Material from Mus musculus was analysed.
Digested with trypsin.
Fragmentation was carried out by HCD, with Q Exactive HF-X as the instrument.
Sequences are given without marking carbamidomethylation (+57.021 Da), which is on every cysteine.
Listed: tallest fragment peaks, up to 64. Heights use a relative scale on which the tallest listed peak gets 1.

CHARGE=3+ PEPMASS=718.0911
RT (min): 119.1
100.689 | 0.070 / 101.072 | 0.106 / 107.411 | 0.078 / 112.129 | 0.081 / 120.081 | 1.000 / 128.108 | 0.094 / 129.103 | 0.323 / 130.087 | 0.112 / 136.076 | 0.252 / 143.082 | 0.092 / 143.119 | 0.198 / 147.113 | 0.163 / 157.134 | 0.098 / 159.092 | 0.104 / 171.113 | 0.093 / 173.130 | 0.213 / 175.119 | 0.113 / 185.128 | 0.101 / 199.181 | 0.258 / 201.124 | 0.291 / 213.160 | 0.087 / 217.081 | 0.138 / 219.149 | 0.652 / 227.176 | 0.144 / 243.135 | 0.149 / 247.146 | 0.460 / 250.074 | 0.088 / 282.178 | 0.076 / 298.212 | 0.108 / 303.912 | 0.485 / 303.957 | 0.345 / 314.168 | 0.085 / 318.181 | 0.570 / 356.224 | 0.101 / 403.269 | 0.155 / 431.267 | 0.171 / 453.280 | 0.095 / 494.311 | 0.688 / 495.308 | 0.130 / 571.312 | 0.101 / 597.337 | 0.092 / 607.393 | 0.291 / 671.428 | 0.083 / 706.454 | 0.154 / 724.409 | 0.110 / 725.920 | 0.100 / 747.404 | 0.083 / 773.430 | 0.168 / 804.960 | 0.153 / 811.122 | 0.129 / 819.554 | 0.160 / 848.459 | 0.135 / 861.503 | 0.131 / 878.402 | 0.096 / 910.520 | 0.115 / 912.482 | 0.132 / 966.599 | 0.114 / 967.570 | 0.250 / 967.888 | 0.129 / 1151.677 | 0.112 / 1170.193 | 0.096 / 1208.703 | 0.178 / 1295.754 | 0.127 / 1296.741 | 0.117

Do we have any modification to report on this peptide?
No, none.

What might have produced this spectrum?
FVAIIIEASGGGAFLVLPLHK - confident

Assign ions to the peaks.
120.081 = immonium F, 129.103 = y1-H2O, 130.087 = y1-NH3, 143.119 = int VA-CO, 147.113 = y1, 157.134 = int AI-CO, 171.113 = int VA, 185.128 = int AI, 199.181 = int II-CO, 213.160 = int LV, 219.149 = a2, 227.176 = int II, 243.135 = int IE, 247.146 = b2, 298.212 = int AII, 318.181 = b3, 403.269 = a4, 431.267 = b4, 494.311 = y4, 607.393 = y5, 706.454 = y6, 804.960 = y16^2, 819.554 = y7, 861.503 = y17^2, 966.599 = y8, 1151.677 = y11, 1208.703 = y12, 1295.754 = y13

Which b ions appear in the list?
b2, b3 and b4.